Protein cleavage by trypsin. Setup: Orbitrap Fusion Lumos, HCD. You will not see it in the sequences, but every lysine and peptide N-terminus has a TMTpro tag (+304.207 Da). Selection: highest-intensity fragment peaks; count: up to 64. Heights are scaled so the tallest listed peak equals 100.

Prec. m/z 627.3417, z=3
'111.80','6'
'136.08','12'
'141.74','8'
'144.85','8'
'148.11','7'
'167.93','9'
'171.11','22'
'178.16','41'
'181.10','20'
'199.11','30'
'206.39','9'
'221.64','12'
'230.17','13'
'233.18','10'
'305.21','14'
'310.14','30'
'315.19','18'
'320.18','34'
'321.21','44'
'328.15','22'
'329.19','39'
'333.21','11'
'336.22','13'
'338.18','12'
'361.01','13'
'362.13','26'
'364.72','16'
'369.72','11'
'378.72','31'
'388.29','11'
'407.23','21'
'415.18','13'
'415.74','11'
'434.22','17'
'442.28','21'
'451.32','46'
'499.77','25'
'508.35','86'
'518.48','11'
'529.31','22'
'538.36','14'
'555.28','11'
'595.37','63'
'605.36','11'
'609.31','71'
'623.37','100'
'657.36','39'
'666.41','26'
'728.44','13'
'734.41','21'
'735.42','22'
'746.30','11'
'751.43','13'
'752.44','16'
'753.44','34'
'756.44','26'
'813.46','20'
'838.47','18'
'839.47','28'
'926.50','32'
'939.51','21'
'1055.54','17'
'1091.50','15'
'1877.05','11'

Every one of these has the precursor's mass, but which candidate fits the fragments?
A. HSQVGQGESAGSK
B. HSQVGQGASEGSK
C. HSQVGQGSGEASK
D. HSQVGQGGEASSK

Answer: A, HSQVGQGESAGSK.

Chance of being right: 0.99
Labelled peaks: y1 (451.32); y2 (538.36); y3 (595.37); y4 (666.41); y5 (753.44); y7 (939.51); b1 (442.28); b1++ (221.64); b2 (529.31); b3 (657.36); b3++ (329.19); b4 (756.44); b4++ (378.72); b5 (813.46); b5++ (407.23); b7++ (499.77); b3-H2O++ (320.18); b8-H2O++ (555.28); a4 (728.44); intact tag (305.21)